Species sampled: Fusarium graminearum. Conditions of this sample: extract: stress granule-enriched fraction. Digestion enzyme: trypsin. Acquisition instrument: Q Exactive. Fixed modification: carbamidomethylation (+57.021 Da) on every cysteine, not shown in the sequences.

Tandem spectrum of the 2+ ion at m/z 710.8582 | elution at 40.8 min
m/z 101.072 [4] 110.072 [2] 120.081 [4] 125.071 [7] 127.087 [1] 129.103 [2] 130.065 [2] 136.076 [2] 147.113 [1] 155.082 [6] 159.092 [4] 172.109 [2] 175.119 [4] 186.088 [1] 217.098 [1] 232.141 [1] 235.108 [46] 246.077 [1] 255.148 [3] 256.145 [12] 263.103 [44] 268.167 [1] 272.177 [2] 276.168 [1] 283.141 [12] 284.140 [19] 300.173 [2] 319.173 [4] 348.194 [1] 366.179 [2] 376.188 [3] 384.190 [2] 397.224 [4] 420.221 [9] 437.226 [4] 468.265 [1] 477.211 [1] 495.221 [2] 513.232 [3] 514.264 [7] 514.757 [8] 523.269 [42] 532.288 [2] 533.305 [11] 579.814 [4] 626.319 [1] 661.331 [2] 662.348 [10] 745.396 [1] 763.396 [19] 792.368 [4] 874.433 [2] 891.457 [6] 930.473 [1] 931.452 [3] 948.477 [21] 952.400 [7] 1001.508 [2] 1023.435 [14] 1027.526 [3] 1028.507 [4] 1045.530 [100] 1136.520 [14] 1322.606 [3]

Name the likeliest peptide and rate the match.
DFIPGQTELTSGR, 99%

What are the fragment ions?
y1+ 175.119, y2+ 232.141, y3+ 319.173, y4+ 420.221, y5+ 533.305, y6+ 662.348, y7+ 763.396, y8+ 891.457, y9+ 948.477, y10+ 1045.530, y10++ 523.269, y11++ 579.814, b2+ 263.103, b3+ 376.188, y8-NH3+ 874.433, y8-H2O++ 437.226, y9-H2O+ 930.473, y9-NH3+ 931.452, y10-H2O+ 1027.526, y10-NH3+ 1028.507, y10-H2O++ 514.264, y10-NH3++ 514.757, a2+ 235.108, a3+ 348.194, int. PG-CO 127.087, int. PG 155.082, int. GQ 186.088, int. IPG 268.167, int. PGQ 283.141, int. PGQT 384.190, int. PGQTE 513.232, int. PGQTEL 626.319, Imm-Q 101.072, Imm-F 120.081

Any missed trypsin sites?
Missed cleavages: none.

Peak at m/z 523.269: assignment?
m/z 523.269: y10++, the last 10 residues (PGQTELTSGR), charge 2+.

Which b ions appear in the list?
b2 and b3.